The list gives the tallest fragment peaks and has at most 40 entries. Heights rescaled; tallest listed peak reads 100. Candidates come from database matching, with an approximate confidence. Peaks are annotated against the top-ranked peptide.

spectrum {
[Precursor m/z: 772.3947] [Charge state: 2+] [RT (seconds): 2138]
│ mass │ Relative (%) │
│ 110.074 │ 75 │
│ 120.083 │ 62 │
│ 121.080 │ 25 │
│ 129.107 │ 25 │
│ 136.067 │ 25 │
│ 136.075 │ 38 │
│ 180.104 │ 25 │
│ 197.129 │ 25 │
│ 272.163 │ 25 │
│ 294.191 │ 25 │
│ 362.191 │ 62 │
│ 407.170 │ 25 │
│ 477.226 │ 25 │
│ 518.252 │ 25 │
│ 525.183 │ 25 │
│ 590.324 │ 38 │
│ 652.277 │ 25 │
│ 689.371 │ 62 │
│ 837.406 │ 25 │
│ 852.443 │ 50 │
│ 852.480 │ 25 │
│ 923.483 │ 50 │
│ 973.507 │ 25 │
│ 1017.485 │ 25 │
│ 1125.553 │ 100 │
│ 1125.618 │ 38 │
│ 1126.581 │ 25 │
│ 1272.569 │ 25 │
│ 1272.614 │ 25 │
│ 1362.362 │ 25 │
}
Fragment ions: 477.226 y4, 590.324 y5 +I, 689.371 y6 +V, 852.443 y7 +Y, 923.483 y8 +A, 1272.614 y11 +M[+15.9949]TT, 272.163 b3 +SAL, 136.075 imm. Y
First choice: SALM[+15.9949]TTAYVIDNTK
ID confidence: 90%
Could also be: nothing close
Chemical formula: C66H110N16O24S
Theoretical neutral mass: 1542.7600 Da
Mass error: +9.6 ppm
Matched intensity: 29%
Observed mass: 1542.775 Da
Residues the ladder does not order: S1-L3, M4-T6, D11-K14

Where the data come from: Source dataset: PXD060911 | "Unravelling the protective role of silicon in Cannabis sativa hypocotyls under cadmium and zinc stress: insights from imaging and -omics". The sample analysed here came from Cannabis sativa. About 50 mg hypocotyl lysed (PreOmics iST), homogenized, sequentially extracted into 3 cell wall protein fractions, Bradford quantified, 50 µg digested (iST); nanoLC (Eksigent NanoLC-425) coupled to TripleTOF 6600+. Experimental condition: material: hypocotyl; treatment: cadmium + silicon. The peptides result from digestion with trypsin. The instrument in this experiment was TripleTOF 6600; ions were fragmented by CID.